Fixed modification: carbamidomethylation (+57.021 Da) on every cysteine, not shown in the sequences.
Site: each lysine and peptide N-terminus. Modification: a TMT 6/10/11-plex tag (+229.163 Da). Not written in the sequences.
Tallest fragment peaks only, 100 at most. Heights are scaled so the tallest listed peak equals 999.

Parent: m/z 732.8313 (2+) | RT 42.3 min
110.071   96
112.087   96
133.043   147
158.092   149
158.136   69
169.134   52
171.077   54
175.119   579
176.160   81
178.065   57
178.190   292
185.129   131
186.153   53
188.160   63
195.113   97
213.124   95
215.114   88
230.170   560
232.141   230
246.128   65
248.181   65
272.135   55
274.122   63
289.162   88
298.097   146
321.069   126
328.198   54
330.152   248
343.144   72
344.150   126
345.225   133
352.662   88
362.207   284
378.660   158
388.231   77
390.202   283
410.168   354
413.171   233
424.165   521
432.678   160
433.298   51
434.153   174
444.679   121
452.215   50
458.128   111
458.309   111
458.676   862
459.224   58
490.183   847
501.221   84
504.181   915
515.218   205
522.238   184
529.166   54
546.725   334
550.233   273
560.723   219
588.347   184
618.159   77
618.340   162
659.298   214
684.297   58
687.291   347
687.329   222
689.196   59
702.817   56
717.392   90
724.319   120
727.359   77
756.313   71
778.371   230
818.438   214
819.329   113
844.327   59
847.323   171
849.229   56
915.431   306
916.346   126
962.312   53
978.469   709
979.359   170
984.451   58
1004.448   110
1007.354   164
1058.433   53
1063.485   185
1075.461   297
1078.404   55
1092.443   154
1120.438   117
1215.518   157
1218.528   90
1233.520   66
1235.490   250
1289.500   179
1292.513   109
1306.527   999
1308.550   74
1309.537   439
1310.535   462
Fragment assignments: immonium H at 110.071; immonium R-NH3 at 112.087; immonium C(cam) at 133.043; y1-NH3 at 158.092; y1 at 175.119; y2-NH3 at 215.114; tag ion at 230.170; y2 at 232.141; y3-NH3 at 328.198; y3 at 345.225; a1 at 362.207; b1 at 390.202; b4 2+ at 424.165; internal-CCL at 434.153; internal-CHC at 458.128; y4 at 458.309; b5 2+ at 504.181; a2 at 522.238; b2 at 550.233; b6 2+ at 560.723; internal-CHCC at 618.159; y5 at 618.340; a3 at 659.298; b3 at 687.291; p-NH3 2+ at 724.319; y6 at 778.371; a4 at 819.329; b4 at 847.323; y7 at 915.431; a5 at 979.359; b5 at 1007.354; y8-NH3 at 1058.433; y8 at 1075.461; a6 at 1092.443; b6 at 1120.438; b7-H2O at 1215.518; b7 at 1233.520
Call: CCHCCLLGR
Match confidence: 99%
Theoretical neutral mass: 1463.6457 Da
Precursor mass error: +1.6 ppm
Intensity explained: 43%
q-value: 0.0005
Protein: Fibulin-1 (FBLN1, P23142)
Location: 109-117
Measured neutral mass: 1463.648 Da
Order not shown by the fragments: none

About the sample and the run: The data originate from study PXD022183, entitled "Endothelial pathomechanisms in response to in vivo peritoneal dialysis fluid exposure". In terms of species, the sample is from Homo sapiens. enzyme=trypsin. The fragmentation method was HCD, and the measurements were made on Q Exactive.